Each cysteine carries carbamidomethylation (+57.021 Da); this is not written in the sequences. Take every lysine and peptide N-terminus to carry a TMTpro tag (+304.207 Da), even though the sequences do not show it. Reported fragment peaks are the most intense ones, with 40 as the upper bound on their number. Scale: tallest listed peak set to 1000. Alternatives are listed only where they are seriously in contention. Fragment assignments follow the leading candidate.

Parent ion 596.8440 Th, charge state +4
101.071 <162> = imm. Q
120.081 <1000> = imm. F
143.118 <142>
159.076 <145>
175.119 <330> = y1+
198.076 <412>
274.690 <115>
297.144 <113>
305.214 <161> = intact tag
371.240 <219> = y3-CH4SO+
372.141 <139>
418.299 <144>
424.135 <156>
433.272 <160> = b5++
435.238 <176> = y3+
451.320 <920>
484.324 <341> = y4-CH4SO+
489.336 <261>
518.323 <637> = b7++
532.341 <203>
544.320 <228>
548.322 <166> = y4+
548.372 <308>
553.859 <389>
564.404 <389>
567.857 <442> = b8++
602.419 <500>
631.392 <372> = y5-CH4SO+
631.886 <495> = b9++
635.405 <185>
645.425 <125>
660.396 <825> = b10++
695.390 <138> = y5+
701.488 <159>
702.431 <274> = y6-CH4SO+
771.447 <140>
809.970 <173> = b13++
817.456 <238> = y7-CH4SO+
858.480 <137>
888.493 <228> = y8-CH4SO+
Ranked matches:
1. HRPIGIGVQGLADAFILM(+15.99)R (99%)
Modified residues: oxidation on M18
Mass error: -0.6 ppm
Cleavages seen: 10 of 18
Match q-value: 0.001
Source protein: Ribonucleoside-diphosphate reductase large subunit (RRM1, P23921)
Residues whose order the peaks leave open: H1-G5, I6-G7, L11-D13, L17-M18

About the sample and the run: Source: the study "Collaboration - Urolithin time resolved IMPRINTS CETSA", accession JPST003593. The sample analysed here came from Homo sapiens. HEK293 cells treated, heat-challenged (IMPRINTS-CETSA), soluble proteins digested, TMT16-labelled, pooled and fractionated offline; fractions analysed by LC-MS/MS on a Q Exactive. Experimental condition: strain: HEK293; material: cells; fraction: 2. Digestion: trypsin. The instrument in this experiment was Q Exactive; ions were fragmented by HCD.